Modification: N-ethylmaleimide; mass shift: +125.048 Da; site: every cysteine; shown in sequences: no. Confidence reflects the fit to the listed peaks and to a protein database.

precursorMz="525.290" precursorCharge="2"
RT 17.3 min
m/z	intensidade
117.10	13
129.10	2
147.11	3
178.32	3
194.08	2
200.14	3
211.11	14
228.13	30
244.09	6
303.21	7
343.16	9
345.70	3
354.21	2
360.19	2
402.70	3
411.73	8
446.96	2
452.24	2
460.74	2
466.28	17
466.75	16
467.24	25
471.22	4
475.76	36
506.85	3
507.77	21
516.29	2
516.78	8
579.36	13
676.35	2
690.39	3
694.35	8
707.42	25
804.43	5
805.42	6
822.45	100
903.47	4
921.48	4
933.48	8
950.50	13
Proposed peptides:
- VQDQIYRK | 99%
Elemental formula: C46H76N14O14; Calculated monoisotopic mass: 1048.5665 Da; Explained intensity: 84%; Stretches of unproven order: none
Identified fragments: y1-H2O = 129.10, y1 = 147.11, a2 = 200.14, b2-NH3 = 211.11, b2 = 228.13, internal QD = 244.09, y2 = 303.21, b3 = 343.16, y5-NH3(2+) = 345.70, y5(2+) = 354.21, y6(2+) = 411.73, b7(2+) = 452.24, y3 = 466.28, y7-H2O(2+) = 466.75, y7-NH3(2+) = 467.24, b4 = 471.22, y7(2+) = 475.76, precursor-H2O(2+) = 516.29, precursor-NH3(2+) = 516.78, y4 = 579.36, y5-NH3 = 690.39, y5 = 707.42, y6-NH3 = 805.42, y6 = 822.45, b7 = 903.47, y7-NH3 = 933.48, y7 = 950.50

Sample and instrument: The study covers Yarrowia lipolytica and Rhodotorula toruloides. Sample conditions: strain: IFO0880; material: cells; method: label-free data-dependent acquisition, Orbitrap Fusion Lumos. enzyme=trypsin. Fragmentation used: HCD.